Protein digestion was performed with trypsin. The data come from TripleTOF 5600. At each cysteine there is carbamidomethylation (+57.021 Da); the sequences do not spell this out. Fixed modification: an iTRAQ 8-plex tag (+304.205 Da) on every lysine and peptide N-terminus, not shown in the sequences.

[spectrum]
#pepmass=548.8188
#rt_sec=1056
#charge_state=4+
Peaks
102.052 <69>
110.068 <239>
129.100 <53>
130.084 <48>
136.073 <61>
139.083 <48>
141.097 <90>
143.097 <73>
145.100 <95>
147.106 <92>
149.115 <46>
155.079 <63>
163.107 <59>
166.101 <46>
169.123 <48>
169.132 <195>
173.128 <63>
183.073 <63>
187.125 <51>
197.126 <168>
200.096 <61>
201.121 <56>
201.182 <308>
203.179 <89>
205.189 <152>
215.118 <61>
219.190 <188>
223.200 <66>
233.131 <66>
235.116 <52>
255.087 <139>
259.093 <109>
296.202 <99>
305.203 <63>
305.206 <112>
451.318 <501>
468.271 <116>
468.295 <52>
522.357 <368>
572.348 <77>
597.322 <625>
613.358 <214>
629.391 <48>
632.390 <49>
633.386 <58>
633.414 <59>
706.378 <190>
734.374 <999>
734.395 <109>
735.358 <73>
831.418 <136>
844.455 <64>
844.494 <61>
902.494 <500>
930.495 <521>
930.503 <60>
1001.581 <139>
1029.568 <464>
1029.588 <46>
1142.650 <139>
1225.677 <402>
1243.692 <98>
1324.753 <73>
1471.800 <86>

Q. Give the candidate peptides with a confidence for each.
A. YEHPVVLTVEAQAK
Match confidence: 0.99

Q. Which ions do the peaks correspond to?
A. 110.068: imm. H | 136.073: imm. Y | 169.132: int(PV-CO) | 173.128: int(TV-CO) | 197.126: int(PV) | 201.121: int(TV) | 235.116: int(HP) | 451.318: y1 | 468.271: b1 | 522.357: y2 | 597.322: b2 | 633.386: y3-NH3 | 706.378: a3 | 734.374: b3 | 831.418: b4 | 902.494: a5 | 930.495: b5 | 1029.568: b6 | 1142.650: b7 | 1225.677: b8-H2O | 1243.692: b8 | 1324.753: b9-H2O | 1471.800: b10

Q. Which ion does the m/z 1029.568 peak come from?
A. The peak at m/z 1029.568 belongs to b6, i.e. the first 6 residues (YEHPVV), charge 1+.

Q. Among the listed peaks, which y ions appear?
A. y1 and y2.

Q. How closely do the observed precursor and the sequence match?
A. Computed m/z 548.8188, giving -0.1 ppm error.

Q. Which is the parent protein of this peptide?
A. YbaK/aminoacyl-tRNA synthetase-associated domain-containing protein (Ahy_A07g033654, A0A445C9R6), residues 101 to 114; the same sequence is also encoded elsewhere (other genes: 1).